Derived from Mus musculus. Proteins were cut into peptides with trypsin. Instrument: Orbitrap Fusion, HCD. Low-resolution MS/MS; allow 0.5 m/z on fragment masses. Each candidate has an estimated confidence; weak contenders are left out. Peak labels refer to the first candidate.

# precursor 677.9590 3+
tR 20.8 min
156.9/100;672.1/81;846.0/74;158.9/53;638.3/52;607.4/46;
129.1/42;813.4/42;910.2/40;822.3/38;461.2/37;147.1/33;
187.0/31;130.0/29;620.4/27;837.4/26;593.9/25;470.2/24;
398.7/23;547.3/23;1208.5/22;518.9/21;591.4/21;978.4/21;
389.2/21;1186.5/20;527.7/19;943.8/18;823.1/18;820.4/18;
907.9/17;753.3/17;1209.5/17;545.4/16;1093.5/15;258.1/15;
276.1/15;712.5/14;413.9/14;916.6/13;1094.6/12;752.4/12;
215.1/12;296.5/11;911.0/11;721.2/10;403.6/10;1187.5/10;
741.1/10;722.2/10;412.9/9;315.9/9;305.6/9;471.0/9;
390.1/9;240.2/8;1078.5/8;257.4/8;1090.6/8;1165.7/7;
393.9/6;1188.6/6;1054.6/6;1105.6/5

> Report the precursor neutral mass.
Result 2030.855 Da; calc: (m/z − 1.00728) × 3.

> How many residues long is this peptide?
The peptide is 18 residues long.

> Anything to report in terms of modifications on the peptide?
No reportable modification.

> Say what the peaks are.
y1 +K 147.1
y2 +E 276.1
y3 +L 389.2
y5 +SD 591.4
y7 +ND 820.4
y8 2+ +T 461.2
y9 +G 978.4
y10 +D 1093.5
y11 +D 1208.5
y16 2+ 916.6
b3 +EAG 258.1
b6 +RSH 638.3
b7 2+ +W 412.9
b8 2+ +D 470.2
b9 +D 1054.6
b9 2+ 527.7
b13 2+ 721.2
b15 2+ +SD 822.3
y1-H2O 129.1
b3-H2O 240.2
b6-H2O 620.4
b9-H2O 2+ 518.9
b15-H2O 2+ 813.4
y10 2+ or b10-H2O 2+ 547.3
precursor-H2O 3+ 672.1
immonium W 158.9
y10 13C 1094.6
y11 13C 1209.5

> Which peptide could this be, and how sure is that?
{"EAGRSHWDDGTNDSDLEK": "99%"}

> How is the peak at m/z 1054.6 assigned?
m/z: 1054.6 | Ion: b9 | Description: the first 9 residues (EAGRSHWDD), charge 1+

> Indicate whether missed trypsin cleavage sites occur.
Missed sites: 1, after R4.